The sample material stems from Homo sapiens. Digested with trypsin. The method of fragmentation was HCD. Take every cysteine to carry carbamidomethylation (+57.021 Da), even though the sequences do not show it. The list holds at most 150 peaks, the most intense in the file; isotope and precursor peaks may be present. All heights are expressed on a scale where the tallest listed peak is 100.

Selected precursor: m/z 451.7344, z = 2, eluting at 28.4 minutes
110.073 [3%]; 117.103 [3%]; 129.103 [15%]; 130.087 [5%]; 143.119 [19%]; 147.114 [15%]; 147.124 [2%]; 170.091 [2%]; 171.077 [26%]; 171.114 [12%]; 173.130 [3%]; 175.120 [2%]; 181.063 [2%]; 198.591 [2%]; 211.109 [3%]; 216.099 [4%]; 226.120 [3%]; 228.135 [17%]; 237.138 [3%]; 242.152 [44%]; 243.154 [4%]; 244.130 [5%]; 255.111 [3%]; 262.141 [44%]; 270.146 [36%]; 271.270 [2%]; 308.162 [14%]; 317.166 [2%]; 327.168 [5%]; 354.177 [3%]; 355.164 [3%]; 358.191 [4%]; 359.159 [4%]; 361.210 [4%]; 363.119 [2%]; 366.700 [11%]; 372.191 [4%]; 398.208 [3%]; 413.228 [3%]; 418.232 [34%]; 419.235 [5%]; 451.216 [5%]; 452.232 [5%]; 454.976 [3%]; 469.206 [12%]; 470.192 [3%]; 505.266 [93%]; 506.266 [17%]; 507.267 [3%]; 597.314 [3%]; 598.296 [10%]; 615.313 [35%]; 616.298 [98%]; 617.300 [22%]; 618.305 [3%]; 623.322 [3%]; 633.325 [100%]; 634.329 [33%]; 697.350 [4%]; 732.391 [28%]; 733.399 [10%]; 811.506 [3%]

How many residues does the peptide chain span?
Residue count: 9.

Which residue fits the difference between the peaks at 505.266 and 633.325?
The spacing comes out at 128.059. That corresponds to glutamine (Q), residue mass 128.059.

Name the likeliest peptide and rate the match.
[Acetyl]-GAVQSGVDK 99%

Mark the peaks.
633.325 y6
616.298 y6-17
505.266 y5
242.152 a3
262.141 y2
270.146 b3
615.313 y6-18
418.232 y4
634.329 y6 13C
732.391 y7
171.077 b2
617.300 y6-17 13C
143.119 internal AV-28
228.135 internal VQ
506.266 y5 13C
129.103 y1-18
147.114 y1
308.162 y6-18^2
171.114 internal AV
366.700 y7^2
733.399 y7 13C
244.130 y2-18
419.235 y4 13C
130.087 y1-17
216.099 internal QS
359.159 internal SGVD
361.210 y3
372.191 internal VQSG
243.154 a3 13C
618.305 y6-17 13C2
623.322 b7-18
398.208 b4
507.267 y5 13C2
317.166 y6^2

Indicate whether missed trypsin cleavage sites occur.
None were missed.

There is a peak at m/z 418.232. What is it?
You are looking at y4 at m/z 418.232, which corresponds to the last 4 residues (GVDK), charge 1+.

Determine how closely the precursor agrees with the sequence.
Error +4.1 ppm vs. calculated m/z 451.7325.